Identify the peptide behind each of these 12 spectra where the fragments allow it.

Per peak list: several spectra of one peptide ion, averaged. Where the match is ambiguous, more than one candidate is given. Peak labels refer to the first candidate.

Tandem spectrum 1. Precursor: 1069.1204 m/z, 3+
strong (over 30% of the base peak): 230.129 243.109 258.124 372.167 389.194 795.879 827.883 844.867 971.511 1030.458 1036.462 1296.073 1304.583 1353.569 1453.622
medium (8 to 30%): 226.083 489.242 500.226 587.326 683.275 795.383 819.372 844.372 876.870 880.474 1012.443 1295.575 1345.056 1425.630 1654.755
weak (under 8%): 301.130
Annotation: 489.242 = y_5 | 1030.458 = y_11 | 876.870 = y_17^2 | 1012.443 = y_19^2 +RD | 1353.569 = y_26^2 | 258.124 = b_2 +AW | 372.167 = b_3 +N | 500.226 = b_4 +Q | 1453.622 = b_13 | 301.130 = y_6-NH3^2 | 1654.755 = y_17-H3PO4 | 827.883 = y_17-H3PO4^2 | 1304.583 = y_26-H3PO4^2 | 1345.056 = y_26-NH3^2 | 1425.630 = y_28-H3PO4^2 | 230.129 = a_2 | 1036.462 = p-H3PO4^3 | 243.109 = NQ internal
Rank 1: AWNQPGNNGQDRDPWGS[Phospho]SKPGGNSEGNGNK (45%); AWNQPGNNGQDRDPWGSS[Phospho]KPGGNSEGNGNK (45%)
These differ only in where the modification sits.

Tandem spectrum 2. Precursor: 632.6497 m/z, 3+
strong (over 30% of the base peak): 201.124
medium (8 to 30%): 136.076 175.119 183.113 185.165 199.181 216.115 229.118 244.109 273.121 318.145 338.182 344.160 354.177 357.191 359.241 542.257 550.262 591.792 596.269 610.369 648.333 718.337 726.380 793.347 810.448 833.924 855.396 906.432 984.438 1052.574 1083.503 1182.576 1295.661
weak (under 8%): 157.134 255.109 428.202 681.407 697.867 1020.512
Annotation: 175.119 = y_1 +R | 359.241 = y_3 +AI | 718.337 = y_6 +DED | 855.396 = y_7 +H | 428.202 = y_7^2 | 984.438 = y_8 +E | 1083.503 = y_9 +V | 542.257 = y_9^2 | 1182.576 = y_10 +V | 591.792 = y_10^2 | 1295.661 = y_11 +I | 648.333 = y_11^2 | 697.867 = y_12^2 +V | 229.118 = b_2 +DL | 201.124 = a_2
Rank 1: DLGN[Deamidated]TVIVVEHDEDAIR (99%)
Elemental formula: C80H130N22O31 | Intensity explained: 51% | Bonds covered: 10 of 16

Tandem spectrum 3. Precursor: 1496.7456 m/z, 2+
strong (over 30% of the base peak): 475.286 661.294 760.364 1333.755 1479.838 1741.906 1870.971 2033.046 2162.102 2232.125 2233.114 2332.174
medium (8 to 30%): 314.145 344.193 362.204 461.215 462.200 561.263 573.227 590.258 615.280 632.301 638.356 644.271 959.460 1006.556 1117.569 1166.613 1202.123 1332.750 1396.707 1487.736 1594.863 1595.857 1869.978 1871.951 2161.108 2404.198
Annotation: 362.204 = y_3 +QSK | 475.286 = y_4 +L | 638.356 = y_5 +Y | 1006.556 = y_9 | 1332.750 = y_12 +GLR | 1479.838 = y_13 +F | 1594.863 = y_14 +D | 1741.906 = y_15 +F | 1869.978 = y_16 +Q | 2033.046 = y_17 +Y | 2162.102 = y_18 +Q[Deamidated] | 2233.114 = y_19 +A | 2332.174 = y_20 +V | 1166.613 = y_20^2 | 1202.123 = y_21^2 +A | 314.145 = b_3 +AQN | 461.215 = b_4 +F | 590.258 = b_5 +E | 661.294 = b_6 +A | 760.364 = b_7 +V | 344.193 = y_3-H2O | 573.227 = b_5-NH3 | 644.271 = b_6-NH3 | 1487.736 = p-H2O^2 | 462.200 = NFEA internal | 1333.755 = y_12 M+1 | 1595.857 = y_14 M+1 | 1870.971 = y_16 M+1 | 1871.951 = y_16 M+2
Rank 1: AQNFEAVAQ[Deamidated]YQFDFGLRPSLAYLQSK (50%); AQNFEAVAQYQ[Deamidated]FDFGLRPSLAYLQSK (50%)
These differ only in where the modification sits.

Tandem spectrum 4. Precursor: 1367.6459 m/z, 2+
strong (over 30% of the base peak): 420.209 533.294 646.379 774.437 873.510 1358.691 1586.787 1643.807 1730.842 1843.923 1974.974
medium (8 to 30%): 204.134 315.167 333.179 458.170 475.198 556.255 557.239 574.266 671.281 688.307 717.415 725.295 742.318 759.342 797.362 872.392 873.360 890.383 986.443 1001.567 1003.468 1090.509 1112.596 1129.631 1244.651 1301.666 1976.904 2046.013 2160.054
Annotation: 204.134 = y_2 +GK | 333.179 = y_3 +E | 420.209 = y_4 +S | 533.294 = y_5 +I | 646.379 = y_6 +L | 717.415 = y_7 +A | 774.437 = y_8 +G | 873.510 = y_9 +V | 1001.567 = y_10 +Q | 1129.631 = y_11 +Q | 1244.651 = y_12 +D | 1301.666 = y_13 +G | 1358.691 = y_14 +G | 1586.787 = y_16 +PM | 1643.807 = y_17 +G | 1730.842 = y_18 +S | 1843.923 = y_19 +L | 1974.974 = y_20 +M | 2046.013 = y_21 +A | 475.198 = b_5 | 574.266 = b_6 +V | 315.167 = y_3-H2O | 1112.596 = y_11-NH3 | 458.170 = b_5-NH3 | 556.255 = b_6-H2O | 557.239 = b_6-NH3 | 671.281 = b_7-H2O | 742.318 = b_8-H2O | 873.360 = b_9-H2O | 986.443 = b_10-H2O
Rank 1: ATGMNVN[Deamidated]AMLSGPMGGDQQVGALISEGK (99%)
Elemental formula: C112H188N32O41S3 | Intensity explained: 86% | Bonds covered: 21 of 27

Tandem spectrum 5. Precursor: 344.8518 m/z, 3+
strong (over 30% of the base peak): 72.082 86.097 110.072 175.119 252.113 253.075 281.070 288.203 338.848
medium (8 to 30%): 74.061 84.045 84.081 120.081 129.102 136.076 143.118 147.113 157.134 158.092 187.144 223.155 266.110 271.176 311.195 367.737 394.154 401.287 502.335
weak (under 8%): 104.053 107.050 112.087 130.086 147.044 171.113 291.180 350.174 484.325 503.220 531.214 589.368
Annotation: 175.119 = y_1 +R | 288.203 = y_2 +L | 401.287 = y_3 +I | 502.335 = y_4 +T | 281.070 = b_2 +C[Pyro-carbamidomethyl]H | 394.154 = b_3 +L | 531.214 = b_4 +H | 266.110 = b_4^2 | 158.092 = y_1-NH3 | 271.176 = y_2-NH3 | 484.325 = y_4-H2O | 311.195 = y_5-H2O^2 | 367.737 = y_6-H2O^2 | 253.075 = a_2 | 503.220 = a_4 | 338.848 = p-H2O^3 | 74.061 = imm. T | 86.097 = imm. L/I | 110.072 = imm. H | 112.087 = imm. R-NH3
Rank 1: C[Pyro-carbamidomethyl]HLHTILR (99%)
Intensity explained: 65% | Bonds covered: 6 of 7

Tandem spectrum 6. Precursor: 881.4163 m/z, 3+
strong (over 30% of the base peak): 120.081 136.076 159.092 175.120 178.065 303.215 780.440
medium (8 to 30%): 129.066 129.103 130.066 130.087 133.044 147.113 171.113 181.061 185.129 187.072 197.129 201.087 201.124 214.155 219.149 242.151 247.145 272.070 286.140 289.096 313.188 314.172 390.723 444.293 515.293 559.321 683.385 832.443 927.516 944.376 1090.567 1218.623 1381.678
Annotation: 175.120 = y_1 +R | 303.215 = y_2 +K | 515.293 = y_4 +PD | 683.385 = y_6 +PA | 780.440 = y_7 +P | 390.723 = y_7^2 | 927.516 = y_8 +F | 1090.567 = y_9 +Y | 1218.623 = y_10 +Q | 1381.678 = y_11 +Y | 289.096 = b_2 +C[Carbamidomethyl]Q | 272.070 = b_2-NH3 | 944.376 = b_9-H2O | 133.044 = a_1 | 185.129 = AI internal | 187.072 = DA internal | 201.124 = IS internal | 120.081 = imm. F | 136.076 = imm. Y | 159.092 = imm. W
Rank 1: C[Carbamidomethyl]QGDAISETWLYQYFPPAPDKR (90%)
Elemental formula: C120H172N30O36S | Intensity explained: 69% | Bonds covered: 10 of 21

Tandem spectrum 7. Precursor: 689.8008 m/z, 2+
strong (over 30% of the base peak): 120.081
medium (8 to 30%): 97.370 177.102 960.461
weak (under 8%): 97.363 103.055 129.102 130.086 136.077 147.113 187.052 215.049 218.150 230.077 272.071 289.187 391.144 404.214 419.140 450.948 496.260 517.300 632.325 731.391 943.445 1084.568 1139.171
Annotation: 147.113 = y_1 +K | 218.150 = y_2 +A | 289.187 = y_3 +A | 404.214 = y_4 +D | 517.300 = y_5 +L | 632.325 = y_6 +D | 731.391 = y_7 +V | 960.461 = y_9 +NN[Deamidated] | 215.049 = b_2 +C[Pyro-carbamidomethyl]A | 272.071 = b_3 +G | 419.140 = b_4 +F | 129.102 = y_1-H2O | 130.086 = y_1-NH3 | 943.445 = y_9-NH3 | 187.052 = a_2 | 391.144 = a_4 | 230.077 = NN[Deamidated] internal | 120.081 = imm. F
Rank 1: C[Pyro-carbamidomethyl]AGFNN[Deamidated]VDLDAAK (70%); C[Pyro-carbamidomethyl]AGFN[Deamidated]NVDLDAAK (30%)
These differ only in where the modification sits.

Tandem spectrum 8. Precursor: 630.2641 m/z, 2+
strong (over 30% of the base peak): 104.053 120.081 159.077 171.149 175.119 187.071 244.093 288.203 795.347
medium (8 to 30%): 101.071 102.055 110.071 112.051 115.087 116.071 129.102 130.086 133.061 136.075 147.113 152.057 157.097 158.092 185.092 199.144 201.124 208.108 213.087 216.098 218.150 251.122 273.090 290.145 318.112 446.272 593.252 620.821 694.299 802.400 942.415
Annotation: 175.119 = y_1 +R | 290.145 = y_2 +N[Deamidated] | 593.252 = y_5 +SSE | 694.299 = y_6 +T | 795.347 = y_7 +T | 942.415 = y_8 +F | 187.071 = b_2 +DA | 318.112 = b_3 +M | 158.092 = y_1-NH3 | 159.077 = a_2 | 102.055 = imm. E | 104.053 = imm. M | 120.081 = imm. F
Rank 1: DAMFTTSSEN[Deamidated]R (99%)
Elemental formula: C50H78N14O22S | Intensity explained: 52% | Bonds covered: 7 of 10

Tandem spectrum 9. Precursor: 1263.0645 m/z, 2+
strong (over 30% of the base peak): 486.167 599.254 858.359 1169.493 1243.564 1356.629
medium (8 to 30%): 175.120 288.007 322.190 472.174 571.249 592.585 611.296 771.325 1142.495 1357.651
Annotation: 175.120 = y_1 +R | 322.190 = y_2 +F | 611.296 = y_5 +GTM | 771.325 = y_6 +C[Carbamidomethyl] | 858.359 = y_7 +S | 1142.495 = y_10 +NAV | 1243.564 = y_11 +T | 1356.629 = y_12 +I | 486.167 = b_4 | 599.254 = b_5 +I | 1169.493 = b_10 | 571.249 = a_5 | 472.174 = NDQN internal | 1357.651 = y_12 M+1
Rank 1: C[Pyro-carbamidomethyl]EVNINDQNVITNAVSC[Carbamidomethyl]GTMFR (90%)
Intensity explained: 96% | Bonds covered: 10 of 21

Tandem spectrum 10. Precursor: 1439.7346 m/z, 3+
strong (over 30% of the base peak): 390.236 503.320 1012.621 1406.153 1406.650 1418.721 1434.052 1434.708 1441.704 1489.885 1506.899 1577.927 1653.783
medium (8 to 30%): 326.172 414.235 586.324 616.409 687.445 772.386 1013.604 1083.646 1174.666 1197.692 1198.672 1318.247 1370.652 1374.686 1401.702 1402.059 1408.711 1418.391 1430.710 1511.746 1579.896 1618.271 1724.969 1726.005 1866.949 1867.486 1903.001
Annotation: 390.236 = y_4 | 503.320 = y_5 +L | 616.409 = y_6 +I | 687.445 = y_7 +A | 1012.621 = y_10 +PEV | 1083.646 = y_11 +A | 1197.692 = y_12 +N | 1506.899 = y_15 +PIV | 1577.927 = y_16 +A | 1724.969 = y_17 +F | 1174.666 = y_24^2 | 1318.247 = y_27^2 +SSI | 414.235 = b_4 | 586.324 = b_6 +TA | 772.386 = b_8 +GE | 1370.652 = b_27^2 | 1406.153 = b_28^2 +A | 1489.885 = y_15-NH3 | 1434.052 = p-NH3^3 | 326.172 = PEV internal | 1406.650 = b_28^2 M+1
Rank 1: DGKLTAGEM[Oxidation]QGGC[Carbamidomethyl]FTISSIGGLGTTHFAPIVNAPEVAILGVSK (90%)
Elemental formula: C189H306N50O61S2 | Intensity explained: 58% | Bonds covered: 15 of 42

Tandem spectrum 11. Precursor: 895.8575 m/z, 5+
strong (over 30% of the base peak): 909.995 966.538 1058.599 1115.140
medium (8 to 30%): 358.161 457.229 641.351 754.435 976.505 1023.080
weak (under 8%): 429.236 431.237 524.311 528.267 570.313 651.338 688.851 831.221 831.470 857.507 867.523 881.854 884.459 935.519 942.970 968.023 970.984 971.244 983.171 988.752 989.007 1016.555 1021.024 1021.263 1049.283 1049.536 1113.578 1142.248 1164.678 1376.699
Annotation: 1376.699 = y_14 | 688.851 = y_14^2 | 976.505 = y_19^2 | 651.338 = y_19^3 | 983.171 = y_28^3 | 1142.248 = y_32^3 | 524.311 = b_5
Rank 1: APILEALN[Deamidated]DLGYEKPSPIQAEC[Carbamidomethyl]IPHLLN[Deamidated]GRDVLGMAQTGSGK (60%)

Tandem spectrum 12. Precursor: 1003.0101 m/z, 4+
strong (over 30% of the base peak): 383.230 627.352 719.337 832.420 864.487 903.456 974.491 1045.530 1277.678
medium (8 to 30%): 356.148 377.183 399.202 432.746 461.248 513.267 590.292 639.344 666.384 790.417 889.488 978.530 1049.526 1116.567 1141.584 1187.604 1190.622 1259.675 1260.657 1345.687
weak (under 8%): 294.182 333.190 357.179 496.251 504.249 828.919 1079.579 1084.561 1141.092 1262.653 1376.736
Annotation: 294.182 = y_2 +FK | 666.384 = y_6 | 864.487 = y_8 +PT | 432.746 = y_8^2 | 978.530 = y_9 +N | 1079.579 = y_10 +T | 1277.678 = y_12 +PT | 639.344 = y_12^2 | 1376.736 = y_13 +V | 1259.675 = y_12-H2O | 1260.657 = y_12-NH3
Rank 1: C[Carbamidomethyl]GVLSEDDTFGTITIAEPIGIIC[Carbamidomethyl]GIVPTTNPTSTAIFK (60%)

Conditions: Organism: Escherichia coli. For these spectra the fragmentation method was HCD.